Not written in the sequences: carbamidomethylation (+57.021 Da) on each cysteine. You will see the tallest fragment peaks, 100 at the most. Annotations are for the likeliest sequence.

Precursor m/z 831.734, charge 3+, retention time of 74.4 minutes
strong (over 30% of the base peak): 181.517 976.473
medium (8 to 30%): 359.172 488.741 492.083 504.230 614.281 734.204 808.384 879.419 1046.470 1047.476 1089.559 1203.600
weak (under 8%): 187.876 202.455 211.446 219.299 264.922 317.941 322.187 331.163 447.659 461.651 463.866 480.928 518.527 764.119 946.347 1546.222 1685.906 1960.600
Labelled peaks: 322.187 is y2, 808.384 is y6, 879.419 is y7, 976.473 is y8, 488.741 is y8^2+, 1089.559 is y9, 1203.600 is y10, 504.230 is b5, 1046.470 is b12, 614.281 is b7-H2O, 359.172 is NPF internal, 1047.476 is b12 13C
Top hit: STTDVGATAGANPFNIPADEEIFR (prob. 90%)
Chemical formula: C108H165N29O39
Theoretical neutral mass: 2492.1819 Da
Bonds covered: 8 of 23
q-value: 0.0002
Neutral mass: 2492.180 Da
Order not fixed by the main ion series: S1-V5, G6-N12, P13-F14, D19-I22, F23-R24

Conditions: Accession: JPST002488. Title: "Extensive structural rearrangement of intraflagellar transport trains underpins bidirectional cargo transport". Sample organism: Chlamydomonas reinhardtii. Digestion was done with trypsin. Spectrometer: Orbitrap Eclipse.